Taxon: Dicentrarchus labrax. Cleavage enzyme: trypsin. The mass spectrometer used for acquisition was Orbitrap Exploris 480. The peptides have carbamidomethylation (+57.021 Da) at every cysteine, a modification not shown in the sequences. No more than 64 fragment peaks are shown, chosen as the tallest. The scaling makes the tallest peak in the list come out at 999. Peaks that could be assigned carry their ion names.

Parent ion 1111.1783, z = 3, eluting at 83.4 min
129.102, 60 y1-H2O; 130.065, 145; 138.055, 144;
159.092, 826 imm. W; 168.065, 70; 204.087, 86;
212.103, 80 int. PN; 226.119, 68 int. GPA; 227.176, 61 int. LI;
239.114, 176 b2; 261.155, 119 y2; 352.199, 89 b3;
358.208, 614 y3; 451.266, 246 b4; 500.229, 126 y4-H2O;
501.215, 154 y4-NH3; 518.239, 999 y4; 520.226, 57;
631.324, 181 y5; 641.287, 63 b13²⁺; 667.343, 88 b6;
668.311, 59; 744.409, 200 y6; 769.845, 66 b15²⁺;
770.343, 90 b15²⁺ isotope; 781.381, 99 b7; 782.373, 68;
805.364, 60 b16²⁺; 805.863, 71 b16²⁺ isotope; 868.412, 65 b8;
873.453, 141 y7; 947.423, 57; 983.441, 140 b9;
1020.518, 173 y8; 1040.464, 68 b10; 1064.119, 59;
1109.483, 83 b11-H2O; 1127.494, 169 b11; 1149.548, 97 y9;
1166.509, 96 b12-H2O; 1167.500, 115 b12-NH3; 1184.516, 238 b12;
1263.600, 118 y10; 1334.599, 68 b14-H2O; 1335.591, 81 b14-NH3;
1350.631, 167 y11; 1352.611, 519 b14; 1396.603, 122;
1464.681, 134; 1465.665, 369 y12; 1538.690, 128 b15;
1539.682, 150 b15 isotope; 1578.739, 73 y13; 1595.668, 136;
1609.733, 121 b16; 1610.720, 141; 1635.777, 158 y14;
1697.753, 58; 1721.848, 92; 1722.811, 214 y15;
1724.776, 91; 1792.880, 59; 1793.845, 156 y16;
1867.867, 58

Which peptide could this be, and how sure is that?
  HTIVSENSDGSGPAWASGLN(deam)SNEFELICPNK (confidence 95%)

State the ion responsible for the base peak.
You are looking at y4 at m/z 518.239, which corresponds to the last 4 residues (CPNK), charge 1+.

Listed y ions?
y2, y3, y4, y5, y6, y7, y8, y9, y10, y11, y12, y13, y14, y15 and y16.